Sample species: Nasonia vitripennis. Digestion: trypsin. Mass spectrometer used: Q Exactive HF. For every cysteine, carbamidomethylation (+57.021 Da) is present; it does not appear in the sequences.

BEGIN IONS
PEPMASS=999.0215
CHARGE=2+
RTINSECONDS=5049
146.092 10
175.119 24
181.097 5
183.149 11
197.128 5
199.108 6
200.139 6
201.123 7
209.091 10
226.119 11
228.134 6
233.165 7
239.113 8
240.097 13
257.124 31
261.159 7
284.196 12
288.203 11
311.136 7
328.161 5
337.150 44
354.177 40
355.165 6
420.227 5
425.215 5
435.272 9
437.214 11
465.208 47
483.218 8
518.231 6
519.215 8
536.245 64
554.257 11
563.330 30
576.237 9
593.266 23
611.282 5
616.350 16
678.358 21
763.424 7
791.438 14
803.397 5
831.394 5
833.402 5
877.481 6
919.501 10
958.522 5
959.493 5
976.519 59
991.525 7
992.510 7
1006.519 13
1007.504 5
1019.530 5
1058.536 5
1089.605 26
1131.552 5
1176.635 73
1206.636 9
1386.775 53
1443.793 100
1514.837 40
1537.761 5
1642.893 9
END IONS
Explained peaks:
ion	m/z
y1+ +R	175.119
y2+ +L	288.203
y3+ +F	435.272
y4+ +Q	563.330
y5+ +D	678.358
y6+ +I	791.438
y7+ +Q	919.501
y8+ +G	976.519
y9+ +L	1089.605
y10+ +S	1176.635
y12+ +PI	1386.775
y13+ +G	1443.793
y14+ +A	1514.837
y15+ +Q	1642.893
b3+ +EPQ	355.165
b4+ +Q	483.218
b5+ +A	554.257
b6+ +G	611.282
y8-NH3+	959.493
b2-H2O+	209.091
b3-H2O+	337.150
b4-H2O+	465.208
b5-H2O+	536.245
b6-H2O+	593.266
b8-H2O+	803.397
a2+	199.108
int. IS	201.123
int. PQ	226.119
int. FL-CO	233.165
int. QQ	257.124
int. FL	261.159
int. QQA	328.161
int. PQQ	354.177
int. PQQA	425.215
Hits:
1) EPQQAGPISLGQIDQFLR	0.99
PTMs: none | Calculated mass: 1996.0378 Da | Precursor mass error: -4.7 ppm | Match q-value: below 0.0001